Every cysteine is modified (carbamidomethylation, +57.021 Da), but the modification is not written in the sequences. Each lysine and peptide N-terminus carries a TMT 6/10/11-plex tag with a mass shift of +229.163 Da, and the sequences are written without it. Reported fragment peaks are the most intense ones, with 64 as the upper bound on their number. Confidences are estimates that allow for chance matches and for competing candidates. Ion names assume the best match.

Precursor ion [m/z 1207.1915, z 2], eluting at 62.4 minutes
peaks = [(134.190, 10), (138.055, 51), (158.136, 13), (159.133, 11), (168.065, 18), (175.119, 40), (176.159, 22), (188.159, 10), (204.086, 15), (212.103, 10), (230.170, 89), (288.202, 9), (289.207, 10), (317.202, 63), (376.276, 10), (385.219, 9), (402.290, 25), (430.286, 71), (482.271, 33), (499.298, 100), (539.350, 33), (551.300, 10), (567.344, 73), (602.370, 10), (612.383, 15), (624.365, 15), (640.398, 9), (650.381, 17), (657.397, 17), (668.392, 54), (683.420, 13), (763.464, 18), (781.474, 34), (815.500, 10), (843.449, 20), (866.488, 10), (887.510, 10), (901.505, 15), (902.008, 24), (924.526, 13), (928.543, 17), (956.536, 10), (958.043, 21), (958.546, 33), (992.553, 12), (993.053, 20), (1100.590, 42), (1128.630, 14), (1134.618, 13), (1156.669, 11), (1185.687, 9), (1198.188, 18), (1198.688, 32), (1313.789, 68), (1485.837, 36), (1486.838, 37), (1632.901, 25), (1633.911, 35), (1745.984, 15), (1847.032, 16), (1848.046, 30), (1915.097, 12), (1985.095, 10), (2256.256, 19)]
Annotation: y1 = 175.12, y2 = 288.20, y4 = 499.30, y5 = 612.38, y6 = 683.42, y7 = 843.45, y8 = 956.54, y9 = 1313.79, y9²⁺ = 657.40, y11 = 1485.84, y12 = 1632.90, y13 = 1745.98, y14 = 1847.03, y15²⁺ = 992.55, b1 = 317.20, b2 = 430.29, b3 = 567.34, b4 = 668.39, b5 = 781.47, b6 = 928.54, b8 = 1100.59, b12²⁺ = 901.51, b13 = 1915.10, b13²⁺ = 958.04, y3-NH3 = 385.22, y4-NH3 = 482.27, b4-H2O = 650.38, b5-H2O = 763.46, a1 = 289.21, a2 = 402.29, a3 = 539.35, a4 = 640.40, p-H2O²⁺ = 1198.19, p-NH3²⁺ = 1198.69, int. PN = 212.10, tag ion = 230.17, b12²⁺+i = 902.01, b13²⁺+i = 958.55, y15²⁺+i = 993.05, y11+i = 1486.84, y12+i = 1633.91, y14+i = 1848.05
Candidate: SLHTLFGDKLCAIPNLR
Match probability: 0.99
Elemental formula: C103[13C]8H183N27[15N]2O28S; Theoretical neutral mass: 2412.3717 Da; Mass error: -1.4 ppm; Intensity explained: 80%; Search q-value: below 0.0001; Organism: Mus musculus; Neutral mass: 2412.368 Da

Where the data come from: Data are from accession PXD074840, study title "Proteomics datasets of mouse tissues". Derived from Mus musculus. Digest: trypsin. Instrument: Orbitrap Exploris 240, HCD.